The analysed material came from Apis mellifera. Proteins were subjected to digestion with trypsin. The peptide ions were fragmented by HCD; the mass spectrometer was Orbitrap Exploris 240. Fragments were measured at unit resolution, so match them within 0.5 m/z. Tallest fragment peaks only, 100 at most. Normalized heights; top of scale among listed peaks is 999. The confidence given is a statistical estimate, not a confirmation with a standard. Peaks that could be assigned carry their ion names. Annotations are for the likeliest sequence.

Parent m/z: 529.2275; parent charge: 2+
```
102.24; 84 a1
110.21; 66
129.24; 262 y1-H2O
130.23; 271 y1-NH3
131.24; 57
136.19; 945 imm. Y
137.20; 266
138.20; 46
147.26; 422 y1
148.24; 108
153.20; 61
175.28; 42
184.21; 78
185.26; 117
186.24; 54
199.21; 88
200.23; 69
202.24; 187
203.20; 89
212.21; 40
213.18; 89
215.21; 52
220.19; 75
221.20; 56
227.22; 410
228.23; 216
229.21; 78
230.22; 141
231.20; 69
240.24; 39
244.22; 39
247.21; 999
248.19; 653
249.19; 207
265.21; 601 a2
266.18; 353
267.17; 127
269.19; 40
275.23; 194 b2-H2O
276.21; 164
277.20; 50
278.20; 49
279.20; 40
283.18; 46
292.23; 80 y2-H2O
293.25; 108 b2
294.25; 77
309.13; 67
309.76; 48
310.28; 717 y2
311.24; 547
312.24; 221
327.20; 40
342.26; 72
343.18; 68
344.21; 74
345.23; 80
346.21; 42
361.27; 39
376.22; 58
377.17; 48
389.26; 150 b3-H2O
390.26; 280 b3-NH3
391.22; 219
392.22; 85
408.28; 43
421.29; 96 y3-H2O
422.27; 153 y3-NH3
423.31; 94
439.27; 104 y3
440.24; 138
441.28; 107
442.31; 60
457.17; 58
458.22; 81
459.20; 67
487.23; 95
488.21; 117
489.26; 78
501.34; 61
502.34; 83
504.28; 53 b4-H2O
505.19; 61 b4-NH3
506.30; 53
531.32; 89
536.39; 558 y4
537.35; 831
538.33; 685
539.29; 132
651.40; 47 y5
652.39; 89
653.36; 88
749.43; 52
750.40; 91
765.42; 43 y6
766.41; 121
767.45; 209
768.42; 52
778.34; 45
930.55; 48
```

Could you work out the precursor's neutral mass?
1056.440 Da, from (m/z − 1.00728) × 2.

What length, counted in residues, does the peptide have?
Number of residues: 8.

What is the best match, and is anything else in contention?
#1 EYNDPEYK (confidence 99%)

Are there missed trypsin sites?
Count: 0.

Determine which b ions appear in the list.
b2.